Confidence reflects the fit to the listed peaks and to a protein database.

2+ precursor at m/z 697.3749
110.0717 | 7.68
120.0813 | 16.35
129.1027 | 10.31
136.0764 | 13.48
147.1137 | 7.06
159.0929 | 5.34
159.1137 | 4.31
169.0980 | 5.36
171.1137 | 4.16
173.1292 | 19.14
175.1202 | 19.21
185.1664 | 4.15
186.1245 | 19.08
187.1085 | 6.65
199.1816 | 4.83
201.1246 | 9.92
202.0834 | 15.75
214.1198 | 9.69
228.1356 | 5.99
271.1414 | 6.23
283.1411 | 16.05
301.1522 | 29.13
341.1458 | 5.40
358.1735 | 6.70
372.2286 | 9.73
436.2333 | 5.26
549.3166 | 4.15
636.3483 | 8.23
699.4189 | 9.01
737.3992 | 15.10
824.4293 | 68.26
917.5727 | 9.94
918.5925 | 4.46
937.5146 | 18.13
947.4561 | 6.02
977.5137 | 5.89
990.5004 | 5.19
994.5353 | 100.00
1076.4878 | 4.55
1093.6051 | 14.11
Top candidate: VSNVGISTSLNFR
Estimated confidence: 0.99
Alternative assignments: none found
PTMs: none
Error: -0.6 ppm
Explained intensity: 80%
Backbone bonds with an ion: 10 of 12
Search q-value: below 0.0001
Order not shown by the fragments: V1-S2, N11-F12
Labelled peaks: imm F (120.0813); a2 (159.1137); b2-H2O (169.0980); internal GI (171.1137); internal IS-CO (173.1292); y1 (175.1202); internal NV-CO (186.1245); b2 (187.1085); internal IS (201.1246); internal SN (202.0834); internal NV (214.1198); internal LN (228.1356); internal NVG (271.1414); b3-H2O (283.1411); b3 (301.1522); internal SNVG (358.1735); y3 (436.2333); y4 (549.3166); y5 (636.3483); y6 (737.3992); y7 (824.4293); y8 (937.5146); y9-NH3 (977.5137); y9 (994.5353); y10 (1093.6051)

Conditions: Proteins were proteolysed with trypsin. Fragmented by HCD.